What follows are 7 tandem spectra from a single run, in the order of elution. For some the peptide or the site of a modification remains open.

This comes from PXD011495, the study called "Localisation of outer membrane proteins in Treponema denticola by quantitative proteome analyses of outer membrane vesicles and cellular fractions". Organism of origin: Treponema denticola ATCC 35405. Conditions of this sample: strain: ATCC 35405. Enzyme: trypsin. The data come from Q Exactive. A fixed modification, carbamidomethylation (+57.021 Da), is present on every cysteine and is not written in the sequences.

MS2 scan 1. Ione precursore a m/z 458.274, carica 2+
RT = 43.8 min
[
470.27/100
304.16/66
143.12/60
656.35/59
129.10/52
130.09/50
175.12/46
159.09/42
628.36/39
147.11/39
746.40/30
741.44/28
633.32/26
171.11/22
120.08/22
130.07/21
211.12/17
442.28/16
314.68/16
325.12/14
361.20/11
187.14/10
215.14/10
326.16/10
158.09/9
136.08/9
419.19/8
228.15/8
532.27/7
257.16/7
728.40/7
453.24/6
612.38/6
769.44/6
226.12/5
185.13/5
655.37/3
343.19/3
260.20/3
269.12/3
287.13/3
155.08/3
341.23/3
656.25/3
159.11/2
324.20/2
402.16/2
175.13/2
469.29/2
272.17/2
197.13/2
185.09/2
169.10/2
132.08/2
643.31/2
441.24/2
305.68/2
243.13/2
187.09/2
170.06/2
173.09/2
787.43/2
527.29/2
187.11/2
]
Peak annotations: 147.11 [y1] | 260.20 [y2] | 228.15 [b2] | 341.23 [b3] | 470.27 [b4] | 656.35 [b5] | 769.44 [b6] | 129.10 [y1-18] | 130.09 [y1-17] | 211.12 [b2-17] | 324.20 [b3-17] | 453.24 [b4-17] | 442.28 [a4] | 628.36 [a5] | 741.44 [a6] | 159.09 [imm. W]
Hits:
1. ARLEWIK | 75%
Probable co-eluting peptide: AVLTIDER (2+, m/z 458.76): 171.11 [b2] | 175.12 [y1] | 304.16 [y2] | 419.19 [y3] | 532.27 [y4] | 633.32 [y5] | 746.40 [y6]

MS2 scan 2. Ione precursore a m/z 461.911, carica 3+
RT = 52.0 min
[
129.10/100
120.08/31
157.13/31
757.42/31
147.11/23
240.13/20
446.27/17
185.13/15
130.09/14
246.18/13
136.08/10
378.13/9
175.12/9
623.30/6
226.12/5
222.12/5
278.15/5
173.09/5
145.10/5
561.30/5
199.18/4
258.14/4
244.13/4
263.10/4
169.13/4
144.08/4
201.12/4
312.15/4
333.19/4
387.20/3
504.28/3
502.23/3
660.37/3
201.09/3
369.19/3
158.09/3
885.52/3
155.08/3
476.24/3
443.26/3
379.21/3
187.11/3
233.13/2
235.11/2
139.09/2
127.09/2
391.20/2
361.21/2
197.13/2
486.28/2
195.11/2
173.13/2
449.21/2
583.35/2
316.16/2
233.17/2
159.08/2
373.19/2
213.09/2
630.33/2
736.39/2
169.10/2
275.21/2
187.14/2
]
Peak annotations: 147.11 [y1] | 246.18 [y2] | 361.21 [y3] | 476.24 [y4] | 623.30 [y5] | 312.15 [y5^2+] | 736.39 [y6] | 258.14 [b2] | 129.10 [y1-18] | 130.09 [y1-17] | 240.13 [b2-18] | 387.20 [b3-18] | 502.23 [b4-18] | 630.33 [b5-18] | 316.16 [b5-17^2+] | 378.13 [int. FDD] | 391.20 [int. KFD] | 504.28 [int. FDKI] | 120.08 [imm. F]
Hits:
1. EKFDKIFDDVK | 99%
Modifications: none; Explained intensity: 52%
Probable co-eluting peptide: ALLAEKPVDLGTR (3+, m/z 461.61): 175.12 [y1] | 185.13 [b2] | 333.19 [y3] | 446.27 [y4] | 561.30 [y5] | 660.37 [y6] | 757.42 [y7] | 885.52 [y8]

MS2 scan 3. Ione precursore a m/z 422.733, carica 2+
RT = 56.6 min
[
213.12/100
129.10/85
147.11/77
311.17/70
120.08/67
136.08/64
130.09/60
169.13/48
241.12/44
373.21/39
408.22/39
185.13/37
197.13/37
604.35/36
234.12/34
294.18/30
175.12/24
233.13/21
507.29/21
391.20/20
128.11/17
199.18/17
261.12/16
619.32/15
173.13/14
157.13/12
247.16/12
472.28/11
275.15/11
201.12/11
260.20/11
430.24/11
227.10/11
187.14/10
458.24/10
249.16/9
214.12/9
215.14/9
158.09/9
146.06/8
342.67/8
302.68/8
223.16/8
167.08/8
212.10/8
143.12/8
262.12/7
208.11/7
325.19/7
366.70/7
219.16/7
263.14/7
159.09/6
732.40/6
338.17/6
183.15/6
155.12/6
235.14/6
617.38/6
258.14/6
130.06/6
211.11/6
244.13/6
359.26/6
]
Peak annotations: none made
Hits: no peptide assigned

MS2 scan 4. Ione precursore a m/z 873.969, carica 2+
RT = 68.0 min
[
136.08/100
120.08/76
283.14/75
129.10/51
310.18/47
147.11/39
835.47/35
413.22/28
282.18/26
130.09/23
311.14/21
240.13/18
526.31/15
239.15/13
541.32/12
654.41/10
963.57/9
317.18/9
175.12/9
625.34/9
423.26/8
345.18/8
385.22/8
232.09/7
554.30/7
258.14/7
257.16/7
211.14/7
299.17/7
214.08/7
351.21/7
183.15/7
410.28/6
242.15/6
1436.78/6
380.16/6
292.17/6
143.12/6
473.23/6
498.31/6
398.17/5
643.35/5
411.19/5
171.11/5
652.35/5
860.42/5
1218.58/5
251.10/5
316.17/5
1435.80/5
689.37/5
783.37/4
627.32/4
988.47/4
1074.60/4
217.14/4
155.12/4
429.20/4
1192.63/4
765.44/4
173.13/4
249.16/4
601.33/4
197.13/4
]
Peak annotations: none made
Hits: unknown

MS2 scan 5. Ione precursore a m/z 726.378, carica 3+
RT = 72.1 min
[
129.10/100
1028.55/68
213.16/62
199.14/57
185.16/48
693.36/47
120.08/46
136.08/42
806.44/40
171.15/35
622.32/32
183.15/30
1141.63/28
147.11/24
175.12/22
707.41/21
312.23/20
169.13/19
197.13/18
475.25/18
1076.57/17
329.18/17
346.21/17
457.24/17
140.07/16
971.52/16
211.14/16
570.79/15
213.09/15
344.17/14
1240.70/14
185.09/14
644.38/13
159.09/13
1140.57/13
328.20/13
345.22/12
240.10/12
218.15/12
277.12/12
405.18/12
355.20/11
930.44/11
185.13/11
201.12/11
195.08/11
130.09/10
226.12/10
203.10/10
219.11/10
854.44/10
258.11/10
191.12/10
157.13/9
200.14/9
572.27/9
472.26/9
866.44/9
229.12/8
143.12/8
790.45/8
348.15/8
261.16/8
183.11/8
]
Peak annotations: 147.11 [y1] | 218.15 [y2] | 346.21 [y3] | 475.25 [y4] | 622.32 [y5] | 693.36 [y6] | 806.44 [y7] | 129.10 [y1-18] | 130.09 [y1-17] | 200.14 [y2-18] | 201.12 [y2-17] | 328.20 [y3-18] | 329.18 [y3-17] | 457.24 [y4-18] | 213.09 [b2-18] | 707.41 [b7-18] | 854.44 [b8-18] | 203.10 [a2] | 344.17 [int. PVM[+15.9949]] | 348.15 [int. AFE] | 405.18 [int. FEQ] | 472.26 [int. KPVM[+15.9949]] | 572.27 [int. PVM[+15.9949]LD] | 120.08 [imm. F]
Hits:
1. ETGLKPVM[+15.9949]LDDGVIAFEQAK | 90%
Modifications: oxidation on M8; Explained intensity: 40%

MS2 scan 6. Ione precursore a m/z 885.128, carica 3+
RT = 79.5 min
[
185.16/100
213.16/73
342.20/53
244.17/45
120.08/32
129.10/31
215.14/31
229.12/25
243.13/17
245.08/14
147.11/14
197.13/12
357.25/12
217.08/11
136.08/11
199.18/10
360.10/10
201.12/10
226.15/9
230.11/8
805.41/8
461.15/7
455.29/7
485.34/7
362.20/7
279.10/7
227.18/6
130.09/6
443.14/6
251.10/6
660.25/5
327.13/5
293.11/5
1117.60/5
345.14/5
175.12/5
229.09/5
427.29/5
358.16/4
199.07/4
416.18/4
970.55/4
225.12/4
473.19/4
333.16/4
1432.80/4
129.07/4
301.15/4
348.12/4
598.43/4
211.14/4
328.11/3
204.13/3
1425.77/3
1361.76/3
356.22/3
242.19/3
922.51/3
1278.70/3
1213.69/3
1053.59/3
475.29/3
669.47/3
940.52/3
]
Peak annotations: 147.11 [y1] | 204.13 [y2] | 362.20 [y4] | 475.29 [y5] | 805.41 [y8] | 1053.59 [b10] | 129.10 [y1-18] | 130.09 [y1-17] | 922.51 [b9-18] | 120.08 [imm. F]
Hits:
1. EKGLDQGLVIFFSAETLSENIGTGK | 80%

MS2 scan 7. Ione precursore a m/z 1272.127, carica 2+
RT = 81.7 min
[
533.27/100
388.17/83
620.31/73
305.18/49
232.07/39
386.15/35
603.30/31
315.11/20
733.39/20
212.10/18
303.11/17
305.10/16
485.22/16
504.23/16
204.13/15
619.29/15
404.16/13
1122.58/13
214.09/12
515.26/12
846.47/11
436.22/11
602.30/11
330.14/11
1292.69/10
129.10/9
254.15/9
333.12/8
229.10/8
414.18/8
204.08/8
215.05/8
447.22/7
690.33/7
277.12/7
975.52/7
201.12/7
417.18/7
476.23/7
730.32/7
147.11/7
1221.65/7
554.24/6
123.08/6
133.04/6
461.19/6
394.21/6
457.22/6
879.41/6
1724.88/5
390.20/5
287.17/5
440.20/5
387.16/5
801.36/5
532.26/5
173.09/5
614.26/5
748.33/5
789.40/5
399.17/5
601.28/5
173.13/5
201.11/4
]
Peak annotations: none made
Hits: unassigned